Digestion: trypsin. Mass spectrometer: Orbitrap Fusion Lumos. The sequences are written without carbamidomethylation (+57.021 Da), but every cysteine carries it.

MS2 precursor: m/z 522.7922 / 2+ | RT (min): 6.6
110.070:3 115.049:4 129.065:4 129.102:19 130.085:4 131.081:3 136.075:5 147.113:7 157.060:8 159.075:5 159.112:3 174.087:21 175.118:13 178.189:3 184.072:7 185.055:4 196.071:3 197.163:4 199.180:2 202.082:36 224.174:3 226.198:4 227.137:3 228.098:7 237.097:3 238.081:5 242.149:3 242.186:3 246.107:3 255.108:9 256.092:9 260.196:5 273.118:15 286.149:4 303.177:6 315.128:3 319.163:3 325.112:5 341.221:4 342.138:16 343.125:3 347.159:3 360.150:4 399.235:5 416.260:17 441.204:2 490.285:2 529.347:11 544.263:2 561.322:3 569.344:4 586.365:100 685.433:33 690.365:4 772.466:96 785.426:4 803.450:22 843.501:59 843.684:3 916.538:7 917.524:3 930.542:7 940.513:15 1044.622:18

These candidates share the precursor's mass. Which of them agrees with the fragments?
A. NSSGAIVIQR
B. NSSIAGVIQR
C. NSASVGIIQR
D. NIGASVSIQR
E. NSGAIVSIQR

Option C: NSASVGIIQR.

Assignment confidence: firm
Peaks accounted for: y5 (586.37); y7 (772.47); y8 (843.50); b2 (202.08); y6 (685.43); a2 (174.09); y3 (416.26); b4-H2O (342.14); b3 (273.12); y1 (175.12); y4 (529.35); b3-NH3 (256.09); b3-H2O (255.11); b2-H2O (184.07); int SAS-H2O (228.10); y9 (930.54); y2 (303.18); y3-NH3 (399.24); int SA (159.08); b4 (360.15); b2-NH3 (185.06); y5-NH3 (569.34); y2-NH3 (286.15); int SA-CO (131.08); int SAS (246.11); b4-NH3 (343.13); int IQ (242.15); b5-H2O (441.20)